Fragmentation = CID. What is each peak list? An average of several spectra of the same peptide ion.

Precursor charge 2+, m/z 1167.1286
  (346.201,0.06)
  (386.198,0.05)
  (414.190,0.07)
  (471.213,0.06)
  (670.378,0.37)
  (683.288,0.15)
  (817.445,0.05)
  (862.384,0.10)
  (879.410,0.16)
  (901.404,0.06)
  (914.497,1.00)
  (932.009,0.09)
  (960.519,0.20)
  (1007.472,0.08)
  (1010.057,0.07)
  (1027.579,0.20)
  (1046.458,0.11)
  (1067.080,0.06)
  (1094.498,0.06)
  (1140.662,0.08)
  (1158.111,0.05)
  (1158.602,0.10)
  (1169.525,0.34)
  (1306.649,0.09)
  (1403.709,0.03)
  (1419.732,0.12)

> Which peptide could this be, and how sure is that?
AENVGPDPVSQVLLPFPNIQAK - 99%

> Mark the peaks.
{"y3+": 346.201, "a4+": 386.198, "b4+": 414.190, "b5+": 471.213, "y6+": 670.378, "b7+": 683.288, "y7+": 817.445, "b9-NH3+": 862.384, "b9+": 879.410, "y8+": 914.497, "y17++": 932.009, "y18++": 960.519, "y19++": 1010.057, "y9+": 1027.579, "y20++": 1067.080, "b11+": 1094.498, "y10+": 1140.662, "prec-H2O++": 1158.111, "prec-NH3++": 1158.602, "b13+": 1306.649, "b14+": 1419.732}

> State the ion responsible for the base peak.
m/z 914.497 corresponds to y8+, i.e. the last 8 residues (PFPNIQAK), charge 1+.

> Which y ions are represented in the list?
y3, y6, y7, y8, y9, y10, y17, y18, y19 and y20.

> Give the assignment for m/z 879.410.
m/z 879.410: b9+, the first 9 residues (AENVGPDPV), charge 1+.

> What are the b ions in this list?
b4, b5, b7, b9, b11, b13 and b14.